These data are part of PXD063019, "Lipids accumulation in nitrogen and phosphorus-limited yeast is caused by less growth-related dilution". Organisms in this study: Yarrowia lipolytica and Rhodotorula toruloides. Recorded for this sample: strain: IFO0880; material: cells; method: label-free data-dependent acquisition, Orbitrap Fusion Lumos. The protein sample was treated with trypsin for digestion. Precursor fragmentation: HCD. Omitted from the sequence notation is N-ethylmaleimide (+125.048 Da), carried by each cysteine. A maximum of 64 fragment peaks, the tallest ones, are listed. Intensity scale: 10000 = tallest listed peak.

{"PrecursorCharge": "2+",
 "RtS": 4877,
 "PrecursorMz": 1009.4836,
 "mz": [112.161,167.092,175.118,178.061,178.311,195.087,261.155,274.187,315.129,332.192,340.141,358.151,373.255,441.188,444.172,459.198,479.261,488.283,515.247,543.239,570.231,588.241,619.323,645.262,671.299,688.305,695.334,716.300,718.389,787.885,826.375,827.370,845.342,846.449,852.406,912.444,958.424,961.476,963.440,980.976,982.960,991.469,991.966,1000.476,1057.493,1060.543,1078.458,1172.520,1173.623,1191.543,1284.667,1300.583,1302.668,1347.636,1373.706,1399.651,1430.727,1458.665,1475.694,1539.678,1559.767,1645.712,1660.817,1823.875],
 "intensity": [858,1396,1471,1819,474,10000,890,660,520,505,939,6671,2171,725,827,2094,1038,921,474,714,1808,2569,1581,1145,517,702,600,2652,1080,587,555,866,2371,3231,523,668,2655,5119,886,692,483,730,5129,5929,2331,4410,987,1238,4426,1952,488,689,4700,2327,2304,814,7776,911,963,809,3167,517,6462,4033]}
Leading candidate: GHYTEGAELVDQVMDVVR
P(correct): 99%
Other candidates: none in contention
Modifications: none | Observed mass: 2016.953 Da | Residues whose order the peaks leave open: none
Explained peaks:
- b2, 195.09
- y13, 1430.73
- b3, 358.15
- y15, 1660.82
- p-H2O++, 1000.48
- y8, 961.48
- y11, 1302.67
- y10, 1173.62
- y9, 1060.54
- y16, 1823.88
- y7, 846.45
- y14, 1559.77
- b9, 958.42
- b7, 716.30
- b5, 588.24
- b8, 845.34
- b10, 1057.49
- y12, 1373.71
- y3, 373.26
- b4, 459.20
- b5-H2O, 570.23
- y5, 619.32
- y1, 175.12
- a2, 167.09
- b11, 1172.52
- b6, 645.26
- y6, 718.39
- b3-H2O, 340.14
- y4, 488.28
- b13, 1399.65
- b4-H2O, 441.19
- a7, 688.31
- y17++, 980.98
- b12, 1300.58
- y16++, 912.44
- y2, 274.19
- b15, 1645.71
- y11-H2O, 1284.67